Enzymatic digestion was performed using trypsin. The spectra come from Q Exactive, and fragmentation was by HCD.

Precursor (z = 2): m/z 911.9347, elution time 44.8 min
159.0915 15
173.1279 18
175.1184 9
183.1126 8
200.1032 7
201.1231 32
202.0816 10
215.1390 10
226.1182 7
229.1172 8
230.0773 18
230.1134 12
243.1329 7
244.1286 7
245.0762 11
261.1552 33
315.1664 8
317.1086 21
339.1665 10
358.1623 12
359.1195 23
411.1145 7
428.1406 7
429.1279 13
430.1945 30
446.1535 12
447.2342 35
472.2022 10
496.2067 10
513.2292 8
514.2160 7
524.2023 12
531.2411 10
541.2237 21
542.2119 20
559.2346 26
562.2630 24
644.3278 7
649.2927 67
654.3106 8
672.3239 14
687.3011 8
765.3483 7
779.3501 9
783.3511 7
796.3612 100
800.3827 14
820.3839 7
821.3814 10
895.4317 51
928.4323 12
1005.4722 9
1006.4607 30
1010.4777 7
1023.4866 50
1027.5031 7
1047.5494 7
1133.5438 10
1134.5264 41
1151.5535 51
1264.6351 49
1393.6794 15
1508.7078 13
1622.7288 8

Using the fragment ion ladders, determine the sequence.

The precursor ion (m/z 911.9347, charge 2+) has a neutral mass of 1821.855 Da.

Stepping through the y ions from the C-terminus, beginning from water plus a proton (19.018):
y2 261.1552: +242.1374 = possibly E + L/I, or K + N
y3 447.2342: +186.0790 = W
y4 562.2630: +115.0288 = D
y5 649.2927: +87.0297 = S
y6 796.3612: +147.0685 = F
y7 895.4317: +99.0705 = V
y8 1023.4866: +128.0549 = Q
y9 1151.5535: +128.0669 = Q
y10 1264.6351: +113.0816 = L/I
y11 1393.6794: +129.0443 = E
y12 1508.7078: +115.0284 = D
Last y ion to MH+: 314.15 = possibly K + W, or Q + W

Take a proton (1.007) as the start and read the b series from the N-terminus:
b2 201.1231: +200.1158 = possibly L/I + S, or T + V
b3 315.1664: +114.0433 = N
b4 430.1945: +115.0281 = D
b5 559.2346: +129.0401 = E
b6 672.3239: +113.0893 = L/I
b7 800.3827: +128.0588 = Q
b8 928.4323: +128.0496 = Q
b9 1027.5031: +99.0708 = V

The steps fix <gap 200.1158>NDELQQVFSDW<gap 242.1374>, where a mass stands for residues that they leave open. L = Leu or Ile.

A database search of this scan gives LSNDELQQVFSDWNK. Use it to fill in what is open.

LS accounts for the 200.1158 gap (calc. 200.116).
NK accounts for the 242.1374 gap (calc. 242.138).
Peptide mass: 1821.853 Da (calculated).

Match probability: 99%
Peak annotations: 159.09 is imm. W, 173.13 is a2, 183.11 is b2-18, 201.12 is b2, 202.08 is int(SN), 215.14 is int(EL-28), 230.08 is int(ND), 243.13 is int(EL), 244.13 is y2-17, 245.08 is int(DE), 261.16 is y2, 315.17 is b3, 317.11 is int(SND), 358.16 is int(DEL), 359.12 is int(NDE), 430.19 is b4, 446.15 is int(SNDE), 447.23 is y3, 472.20 is int(NDEL), 531.24 is a5, 541.22 is b5-18, 542.21 is b5-17, 559.23 is b5, 562.26 is y4, 644.33 is a6, 649.29 is y5, 654.31 is b6-18, 672.32 is b6, 783.35 is b7-17, 796.36 is y6, 800.38 is b7, 895.43 is y7, 928.43 is b8, 1005.47 is y8-18, 1006.46 is y8-17, 1010.48 is b9-17, 1023.49 is y8, 1027.50 is b9, 1133.54 is y9-18, 1134.53 is y9-17, 1151.55 is y9, 1264.64 is y10, 1393.68 is y11, 1508.71 is y12, 1622.73 is y13